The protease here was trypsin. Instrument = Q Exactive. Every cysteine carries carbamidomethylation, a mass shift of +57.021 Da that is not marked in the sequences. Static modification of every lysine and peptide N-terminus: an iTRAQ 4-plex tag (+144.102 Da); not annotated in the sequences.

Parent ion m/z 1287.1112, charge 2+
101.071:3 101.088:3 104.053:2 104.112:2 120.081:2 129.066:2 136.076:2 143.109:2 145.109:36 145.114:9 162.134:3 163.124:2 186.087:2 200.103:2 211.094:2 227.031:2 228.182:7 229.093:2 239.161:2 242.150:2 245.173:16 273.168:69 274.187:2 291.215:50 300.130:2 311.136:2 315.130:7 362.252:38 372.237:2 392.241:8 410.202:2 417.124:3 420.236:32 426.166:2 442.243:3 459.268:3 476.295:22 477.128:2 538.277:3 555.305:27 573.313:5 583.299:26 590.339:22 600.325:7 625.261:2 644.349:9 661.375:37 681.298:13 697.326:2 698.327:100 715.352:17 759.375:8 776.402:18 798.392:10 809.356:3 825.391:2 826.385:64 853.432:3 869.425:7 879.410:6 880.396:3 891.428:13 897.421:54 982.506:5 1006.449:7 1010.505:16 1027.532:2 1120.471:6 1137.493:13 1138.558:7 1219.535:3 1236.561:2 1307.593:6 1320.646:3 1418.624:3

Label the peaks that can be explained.
101.071: immonium Q
104.053: immonium M
120.081: immonium F
136.076: immonium Y
145.109: intact tag
186.087: int. AN
200.103: int. QA
229.093: int. NN
242.150: int. LQ
245.173: a1
273.168: b1
274.187: y1-NH3
291.215: y1
300.130: int. ANN
311.136: int. FY
315.130: int. DQA
362.252: y2
392.241: a2
417.124: int. DDDA
420.236: b2
426.166: int. FYD
459.268: y3-NH3
476.295: y3
477.128: int. MDDD
555.305: a3
573.313: y4-NH3
583.299: b3
590.339: y4
644.349: y5-NH3
661.375: y5
681.298: b4-NH3
698.327: b4
759.375: y6-NH3
776.402: y6
798.392: a5
809.356: b5-NH3
826.385: b5
869.425: a6
879.410: b6-H2O
880.396: b6-NH3
891.428: y7
897.421: b6
982.506: a7
1006.449: y8
1010.505: b7
1120.471: y9-NH3
1137.493: y9
1138.558: b8
1219.535: y10-NH3
1236.561: y10
1307.593: y11
1418.624: y12-NH3

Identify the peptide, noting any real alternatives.
QFYDQALQQAVMDDDANNAK (secure)

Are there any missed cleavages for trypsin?
It has none.